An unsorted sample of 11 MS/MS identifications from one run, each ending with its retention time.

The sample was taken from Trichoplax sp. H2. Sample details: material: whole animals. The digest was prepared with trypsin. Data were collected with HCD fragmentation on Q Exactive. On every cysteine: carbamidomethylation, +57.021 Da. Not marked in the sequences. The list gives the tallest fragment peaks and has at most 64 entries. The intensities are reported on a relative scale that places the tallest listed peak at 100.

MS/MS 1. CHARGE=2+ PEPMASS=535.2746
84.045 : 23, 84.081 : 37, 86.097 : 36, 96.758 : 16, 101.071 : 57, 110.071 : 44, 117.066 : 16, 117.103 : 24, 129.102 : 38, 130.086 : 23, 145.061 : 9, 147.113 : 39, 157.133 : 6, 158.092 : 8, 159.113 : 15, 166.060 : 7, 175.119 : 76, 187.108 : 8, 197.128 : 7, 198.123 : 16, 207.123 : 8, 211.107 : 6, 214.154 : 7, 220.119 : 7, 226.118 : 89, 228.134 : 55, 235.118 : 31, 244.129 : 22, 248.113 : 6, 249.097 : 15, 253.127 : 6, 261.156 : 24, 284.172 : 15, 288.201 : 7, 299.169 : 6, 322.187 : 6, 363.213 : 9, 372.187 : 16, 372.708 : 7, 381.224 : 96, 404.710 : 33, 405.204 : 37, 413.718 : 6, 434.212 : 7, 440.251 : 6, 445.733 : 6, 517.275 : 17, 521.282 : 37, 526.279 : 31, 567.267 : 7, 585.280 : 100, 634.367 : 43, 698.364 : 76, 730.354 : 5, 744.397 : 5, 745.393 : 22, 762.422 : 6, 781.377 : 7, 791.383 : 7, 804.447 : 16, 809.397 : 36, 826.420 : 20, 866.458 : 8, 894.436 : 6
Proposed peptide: GSVQLGM(ox)PHK
Probability: 99%
Fragment matches:
y1	147.113
y2	284.172
y3	381.224
y5	585.280
y6	698.364
y7	826.420
y7^2+	413.718
b2	145.061
b3	244.129
b4	372.187
y1-18	129.102
y1-17	130.086
y3-18	363.213
y5-64	521.282
y6-64	634.367
y7-64	762.422
y7-17	809.397
y7-17^2+	405.204
b3-18	226.118
a2	117.066
internal-SV-28	159.113
internal-SV	187.108
internal-PH-28	207.123
internal-VQ	228.134
internal-PH	235.118
internal-QLG	299.169
imm(Q-17)	84.045
imm(K-17)	84.081
imm(L/I)	86.097
imm(Q)	101.071
imm(H)	110.071
RT (min): 45.6

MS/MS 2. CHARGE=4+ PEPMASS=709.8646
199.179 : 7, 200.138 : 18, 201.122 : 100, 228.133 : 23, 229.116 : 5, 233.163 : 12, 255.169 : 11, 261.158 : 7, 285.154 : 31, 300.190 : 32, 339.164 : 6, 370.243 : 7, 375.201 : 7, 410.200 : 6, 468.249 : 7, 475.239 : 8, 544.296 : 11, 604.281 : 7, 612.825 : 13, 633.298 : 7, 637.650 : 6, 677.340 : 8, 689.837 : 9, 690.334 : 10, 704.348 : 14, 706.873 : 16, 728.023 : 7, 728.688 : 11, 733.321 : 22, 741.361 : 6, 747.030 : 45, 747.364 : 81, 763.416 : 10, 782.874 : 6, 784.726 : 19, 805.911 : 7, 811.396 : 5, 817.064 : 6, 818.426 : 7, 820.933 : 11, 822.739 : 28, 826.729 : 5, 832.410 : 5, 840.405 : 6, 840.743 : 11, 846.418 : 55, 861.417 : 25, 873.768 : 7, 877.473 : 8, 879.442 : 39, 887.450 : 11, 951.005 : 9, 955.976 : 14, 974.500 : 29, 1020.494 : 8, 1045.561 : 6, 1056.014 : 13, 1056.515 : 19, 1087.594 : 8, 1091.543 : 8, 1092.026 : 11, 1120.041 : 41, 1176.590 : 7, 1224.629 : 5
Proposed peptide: SLVANLGAAEHYKEEHLLKEENWR
Probability: 99%
Fragment matches:
y3	475.239
y4	604.281
y5	733.321
y6	861.417
y7	974.500
y8^2+	544.296
y9^2+	612.825
y10^2+	677.340
y12^2+	805.911
y13^2+	887.450
y14^2+	955.976
y14^3+	637.650
y15^2+	1020.494
y16^2+	1056.014
y16^3+	704.348
y17^3+	728.023
y18^2+	1120.041
y18^3+	747.030
y19^2+	1176.590
y19^3+	784.726
y20^3+	822.739
y21^3+	846.418
y22^3+	879.442
b2	201.122
b3	300.190
internal-NL-28	200.138
internal-NL	228.133
internal-VAN	285.154
y18^3+ M+1	747.364
y16^2+ M+1	1056.515
RT (min): 410.4

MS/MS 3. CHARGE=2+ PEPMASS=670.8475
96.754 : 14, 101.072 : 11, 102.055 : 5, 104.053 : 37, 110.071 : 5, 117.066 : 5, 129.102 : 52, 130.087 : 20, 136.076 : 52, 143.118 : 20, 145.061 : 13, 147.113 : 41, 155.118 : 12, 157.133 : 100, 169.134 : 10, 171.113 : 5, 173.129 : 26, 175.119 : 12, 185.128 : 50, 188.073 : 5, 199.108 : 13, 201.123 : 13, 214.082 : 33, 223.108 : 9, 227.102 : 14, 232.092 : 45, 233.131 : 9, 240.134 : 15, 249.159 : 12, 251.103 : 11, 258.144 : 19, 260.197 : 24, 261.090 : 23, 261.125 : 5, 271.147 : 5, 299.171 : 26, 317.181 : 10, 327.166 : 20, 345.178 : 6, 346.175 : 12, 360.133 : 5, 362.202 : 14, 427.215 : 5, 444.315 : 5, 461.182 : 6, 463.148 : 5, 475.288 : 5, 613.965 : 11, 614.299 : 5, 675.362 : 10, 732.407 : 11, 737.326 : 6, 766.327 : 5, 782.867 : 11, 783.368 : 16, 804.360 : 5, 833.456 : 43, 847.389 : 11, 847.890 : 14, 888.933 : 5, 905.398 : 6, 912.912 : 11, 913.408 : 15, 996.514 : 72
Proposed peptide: SGSIYTCQAIIK
Probability: 99%
Fragment matches:
y1	147.113
y2	260.197
y4	444.315
y6	732.407
y7	833.456
y8	996.514
b2	145.061
b3	232.092
b4	345.178
y1-18	129.102
y1-17	130.087
b3-18	214.082
b4-18	327.166
a2	117.066
a4	317.181
internal-GSI-18	240.134
internal-GSI	258.144
internal-CQA	360.133
internal-TCQA	461.182
imm(Q)	101.072
imm(Y)	136.076
RT (min): 137.7

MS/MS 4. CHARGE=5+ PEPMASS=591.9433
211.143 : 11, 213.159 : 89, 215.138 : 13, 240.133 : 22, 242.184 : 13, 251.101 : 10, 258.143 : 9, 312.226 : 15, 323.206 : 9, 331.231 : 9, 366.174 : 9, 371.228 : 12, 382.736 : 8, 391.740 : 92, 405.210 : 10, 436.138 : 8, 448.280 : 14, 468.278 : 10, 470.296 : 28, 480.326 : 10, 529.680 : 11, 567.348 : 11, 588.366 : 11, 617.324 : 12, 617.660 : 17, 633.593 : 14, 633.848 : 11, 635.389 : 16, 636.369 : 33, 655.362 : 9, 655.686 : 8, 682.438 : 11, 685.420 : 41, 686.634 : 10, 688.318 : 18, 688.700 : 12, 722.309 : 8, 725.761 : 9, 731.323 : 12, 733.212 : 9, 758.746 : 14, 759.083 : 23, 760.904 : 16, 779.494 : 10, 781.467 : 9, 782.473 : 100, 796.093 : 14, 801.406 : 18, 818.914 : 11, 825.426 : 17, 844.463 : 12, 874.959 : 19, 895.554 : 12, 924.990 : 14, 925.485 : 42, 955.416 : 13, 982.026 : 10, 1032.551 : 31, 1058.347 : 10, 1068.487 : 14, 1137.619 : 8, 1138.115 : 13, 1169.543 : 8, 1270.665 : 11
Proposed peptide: LVVIKEPITITVEHLDMELPPKEAIK
Probability: 99%
Fragment matches:
y3	331.231
y5	588.366
y6	685.420
y7	782.473
y7^2+	391.740
y8	895.554
y8^2+	448.280
y11	1270.665
y13^2+	760.904
y14^2+	825.426
y15^2+	874.959
y16^2+	925.485
y16^3+	617.324
y17^2+	982.026
y18^2+	1032.551
y18^3+	688.700
y20^2+	1137.619
y20^3+	758.746
y22^3+	844.463
b2	213.159
b3	312.226
b6	682.438
b7	779.494
y2-18	242.184
y7-18^2+	382.736
internal-PI	211.143
internal-IT	215.138
internal-KE-18	240.133
internal-KE	258.143
internal-PPK	323.206
internal-VEH	366.174
internal-IKE	371.228
internal-IKEP	468.278
internal-VIKE	470.296
internal-PPKEAI	636.369
y16^3+ M+1	617.660
y20^3+ M+1	759.083
y20^2+ M+1	1138.115
RT (min): 412.0

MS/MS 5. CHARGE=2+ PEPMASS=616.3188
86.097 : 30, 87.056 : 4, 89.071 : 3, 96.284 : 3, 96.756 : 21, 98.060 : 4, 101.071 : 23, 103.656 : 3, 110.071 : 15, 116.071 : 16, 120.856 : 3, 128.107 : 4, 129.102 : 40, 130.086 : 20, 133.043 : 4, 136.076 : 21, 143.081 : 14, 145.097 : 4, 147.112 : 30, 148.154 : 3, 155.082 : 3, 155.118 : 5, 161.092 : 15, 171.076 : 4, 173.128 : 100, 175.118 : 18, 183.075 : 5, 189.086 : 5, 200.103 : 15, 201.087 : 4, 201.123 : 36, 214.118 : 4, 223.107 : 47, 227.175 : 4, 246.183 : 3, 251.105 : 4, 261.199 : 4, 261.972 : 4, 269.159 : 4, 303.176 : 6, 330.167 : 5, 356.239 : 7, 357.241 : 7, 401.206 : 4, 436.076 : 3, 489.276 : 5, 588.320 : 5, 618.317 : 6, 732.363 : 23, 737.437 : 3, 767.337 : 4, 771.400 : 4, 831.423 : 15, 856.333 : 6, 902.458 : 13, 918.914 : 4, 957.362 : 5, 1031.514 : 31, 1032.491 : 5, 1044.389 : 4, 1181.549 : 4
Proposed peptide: TVEAVNESNLR
Probability: 99%
Fragment matches:
y1	175.118
y4	489.276
y5	618.317
y6	732.363
y7	831.423
y8	902.458
y9	1031.514
b2	201.123
b3	330.167
b4	401.206
a2	173.128
imm(L/I)	86.097
imm(N)	87.056
RT (min): 76.4

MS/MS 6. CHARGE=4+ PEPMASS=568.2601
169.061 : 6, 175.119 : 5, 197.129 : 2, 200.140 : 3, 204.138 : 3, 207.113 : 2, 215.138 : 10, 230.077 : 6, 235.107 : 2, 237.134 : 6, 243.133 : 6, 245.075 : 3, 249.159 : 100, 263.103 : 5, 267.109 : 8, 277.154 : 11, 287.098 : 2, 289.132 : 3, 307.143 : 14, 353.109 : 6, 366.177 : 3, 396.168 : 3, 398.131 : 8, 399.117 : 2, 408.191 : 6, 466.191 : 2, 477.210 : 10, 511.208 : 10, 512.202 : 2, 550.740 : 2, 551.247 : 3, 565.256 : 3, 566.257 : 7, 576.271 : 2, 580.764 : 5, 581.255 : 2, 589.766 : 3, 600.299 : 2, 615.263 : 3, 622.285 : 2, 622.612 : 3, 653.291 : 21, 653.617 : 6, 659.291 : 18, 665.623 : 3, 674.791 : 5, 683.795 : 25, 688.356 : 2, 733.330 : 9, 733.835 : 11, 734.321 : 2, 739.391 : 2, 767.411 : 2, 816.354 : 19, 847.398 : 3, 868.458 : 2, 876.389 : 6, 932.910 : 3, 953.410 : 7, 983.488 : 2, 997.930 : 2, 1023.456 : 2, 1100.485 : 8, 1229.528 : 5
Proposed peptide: YIEGDNLVHEFHYSGTTCK
Probability: 99%
Fragment matches:
y2	307.143
y3	408.191
y5	566.257
y6	653.291
y7	816.354
y8	953.410
y8^2+	477.210
y9	1100.485
y9^2+	550.740
y10	1229.528
y10^2+	615.263
y11^2+	683.795
y12^2+	733.330
y16^2+	932.910
y16^3+	622.285
b2	277.154
y2-18	289.132
y11-18^2+	674.791
a2	249.159
internal-IE-28	215.138
internal-DN	230.077
internal-VH	237.134
internal-IE	243.133
internal-HE	267.109
internal-GDN	287.098
internal-VHE	366.177
y12^2+ M+1	733.835
RT (min): 156.6

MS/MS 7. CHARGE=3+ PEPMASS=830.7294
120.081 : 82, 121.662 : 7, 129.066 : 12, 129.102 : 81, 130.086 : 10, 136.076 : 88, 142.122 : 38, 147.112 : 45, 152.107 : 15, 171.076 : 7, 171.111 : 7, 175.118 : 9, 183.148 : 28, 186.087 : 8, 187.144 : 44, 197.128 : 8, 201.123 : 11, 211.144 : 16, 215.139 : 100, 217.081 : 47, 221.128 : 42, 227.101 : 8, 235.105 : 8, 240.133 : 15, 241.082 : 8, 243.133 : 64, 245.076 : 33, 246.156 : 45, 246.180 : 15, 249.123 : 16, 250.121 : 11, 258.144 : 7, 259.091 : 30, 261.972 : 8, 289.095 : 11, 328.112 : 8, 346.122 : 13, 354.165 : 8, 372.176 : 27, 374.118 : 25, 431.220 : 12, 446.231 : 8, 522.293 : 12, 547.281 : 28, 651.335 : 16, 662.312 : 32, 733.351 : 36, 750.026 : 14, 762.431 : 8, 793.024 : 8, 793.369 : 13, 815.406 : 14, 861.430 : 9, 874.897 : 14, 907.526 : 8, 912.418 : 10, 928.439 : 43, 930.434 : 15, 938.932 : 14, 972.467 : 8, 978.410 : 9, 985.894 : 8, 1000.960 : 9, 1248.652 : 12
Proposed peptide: LEELEKELEEEEEKADTAEAR
Probability: 99%
Fragment matches:
y1	175.118
y2	246.156
y4	446.231
y5	547.281
y6	662.312
y7	733.351
y8	861.430
y8^2+	431.220
y15^2+	874.897
y16^2+	938.932
b2	243.133
b3	372.176
b16^2+	972.467
y16-17^2+	930.434
b3-18	354.165
a2	215.139
RT (min): 368.2

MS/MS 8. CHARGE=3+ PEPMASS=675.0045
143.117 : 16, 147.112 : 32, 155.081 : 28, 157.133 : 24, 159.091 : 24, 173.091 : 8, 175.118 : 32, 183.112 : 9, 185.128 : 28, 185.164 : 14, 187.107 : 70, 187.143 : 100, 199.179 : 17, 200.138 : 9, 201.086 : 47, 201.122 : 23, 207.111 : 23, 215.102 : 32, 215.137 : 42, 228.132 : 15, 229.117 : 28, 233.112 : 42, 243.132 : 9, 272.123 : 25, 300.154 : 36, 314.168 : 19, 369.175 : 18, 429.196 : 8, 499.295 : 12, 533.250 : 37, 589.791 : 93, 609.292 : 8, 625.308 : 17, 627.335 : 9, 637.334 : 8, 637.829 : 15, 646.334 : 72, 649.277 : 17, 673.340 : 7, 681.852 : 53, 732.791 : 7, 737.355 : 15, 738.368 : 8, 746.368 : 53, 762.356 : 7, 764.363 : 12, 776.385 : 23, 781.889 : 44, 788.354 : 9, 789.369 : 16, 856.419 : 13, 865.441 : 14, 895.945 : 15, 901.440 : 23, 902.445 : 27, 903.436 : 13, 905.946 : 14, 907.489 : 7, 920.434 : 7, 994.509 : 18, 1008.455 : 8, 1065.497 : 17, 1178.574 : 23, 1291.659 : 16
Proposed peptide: KDHDIQQAELLAEALDVD
Probability: 99%
Fragment matches:
y2	233.112
b5	609.292
b6	737.355
b9	1065.497
b9^2+	533.250
b10	1178.574
b10^2+	589.791
b11	1291.659
b11^2+	646.334
b12^2+	681.852
b13^2+	746.368
b14^2+	781.889
b16^2+	895.945
y2-18	215.102
b11-18^2+	637.334
b12-17^2+	673.340
internal-AEA	272.123
internal-ALD	300.154
internal-AEL	314.168
internal-EALD	429.196
RT (min): 397.4

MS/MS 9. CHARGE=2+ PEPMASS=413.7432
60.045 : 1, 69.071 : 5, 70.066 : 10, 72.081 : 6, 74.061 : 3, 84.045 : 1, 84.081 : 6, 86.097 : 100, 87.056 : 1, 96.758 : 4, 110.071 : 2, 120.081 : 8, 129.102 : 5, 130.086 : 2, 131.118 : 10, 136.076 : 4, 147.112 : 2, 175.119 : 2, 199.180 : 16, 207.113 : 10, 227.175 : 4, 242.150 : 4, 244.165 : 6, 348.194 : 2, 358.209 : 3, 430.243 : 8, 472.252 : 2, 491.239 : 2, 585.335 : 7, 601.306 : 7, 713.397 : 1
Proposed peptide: IQLNNPK
Probability: 99%
Fragment matches:
y1	147.112
y2	244.165
y3	358.209
y4	472.252
y5	585.335
y6	713.397
b2	242.150
y1-18	129.102
y1-17	130.086
imm(P)	70.066
imm(Q-17)	84.045
imm(K-17)	84.081
imm(L/I)	86.097
imm(N)	87.056
RT (min): 55.0

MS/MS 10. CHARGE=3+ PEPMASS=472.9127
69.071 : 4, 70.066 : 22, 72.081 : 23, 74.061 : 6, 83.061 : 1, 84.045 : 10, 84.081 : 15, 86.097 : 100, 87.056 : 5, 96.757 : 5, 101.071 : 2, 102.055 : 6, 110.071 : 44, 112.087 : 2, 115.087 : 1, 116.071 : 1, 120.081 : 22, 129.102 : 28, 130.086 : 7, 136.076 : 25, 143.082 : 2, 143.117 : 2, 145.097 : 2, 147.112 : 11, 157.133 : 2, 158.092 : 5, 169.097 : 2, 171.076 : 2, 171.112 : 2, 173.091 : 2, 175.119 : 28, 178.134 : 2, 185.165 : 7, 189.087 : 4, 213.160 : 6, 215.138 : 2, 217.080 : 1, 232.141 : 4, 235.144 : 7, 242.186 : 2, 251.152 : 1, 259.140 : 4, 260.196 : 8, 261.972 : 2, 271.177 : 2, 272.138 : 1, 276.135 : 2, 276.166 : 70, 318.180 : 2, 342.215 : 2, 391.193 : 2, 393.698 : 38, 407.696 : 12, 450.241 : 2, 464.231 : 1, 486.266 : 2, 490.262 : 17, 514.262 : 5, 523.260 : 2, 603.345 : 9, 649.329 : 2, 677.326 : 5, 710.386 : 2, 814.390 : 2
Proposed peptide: IDREYHIVDTR
Probability: 99%
Fragment matches:
y1	175.119
y2	276.166
y3	391.193
y4	490.262
y5	603.345
b4	514.262
b5	677.326
b6	814.390
b6^2+	407.696
y1-17	158.092
y2-17	259.140
a4	486.266
a5	649.329
internal-IV-28	185.165
internal-DT-28	189.087
internal-IV	213.160
internal-DT	217.080
internal-HI	251.152
imm(V)	72.081
imm(T)	74.061
imm(E-18)	84.045
imm(L/I)	86.097
imm(E)	102.055
imm(H)	110.071
imm(R-17)	112.087
imm(Y)	136.076
RT (min): 65.3

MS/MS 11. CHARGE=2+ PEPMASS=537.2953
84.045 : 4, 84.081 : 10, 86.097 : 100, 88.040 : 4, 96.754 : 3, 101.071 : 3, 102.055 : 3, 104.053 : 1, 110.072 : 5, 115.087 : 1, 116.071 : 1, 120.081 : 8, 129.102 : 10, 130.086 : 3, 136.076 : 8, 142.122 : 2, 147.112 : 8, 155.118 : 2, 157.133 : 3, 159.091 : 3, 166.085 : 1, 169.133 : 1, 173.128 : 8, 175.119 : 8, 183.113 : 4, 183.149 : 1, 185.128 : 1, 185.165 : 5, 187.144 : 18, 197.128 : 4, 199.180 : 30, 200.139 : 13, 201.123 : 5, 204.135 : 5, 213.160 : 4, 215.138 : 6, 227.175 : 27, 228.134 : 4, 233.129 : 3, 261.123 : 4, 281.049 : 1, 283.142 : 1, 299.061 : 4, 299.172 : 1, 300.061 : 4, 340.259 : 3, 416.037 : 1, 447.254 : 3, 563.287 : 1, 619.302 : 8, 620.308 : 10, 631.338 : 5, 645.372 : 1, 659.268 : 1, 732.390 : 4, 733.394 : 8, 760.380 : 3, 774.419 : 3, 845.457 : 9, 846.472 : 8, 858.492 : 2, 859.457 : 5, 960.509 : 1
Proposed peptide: LTVEDIVER
Probability: 99%
Fragment matches:
y1	175.119
y5	631.338
y6	760.380
y7	859.457
y8	960.509
b2	215.138
b2-18	197.128
a2	187.144
imm(E-18)	84.045
imm(L/I)	86.097
imm(D)	88.040
imm(E)	102.055
RT (min): 182.8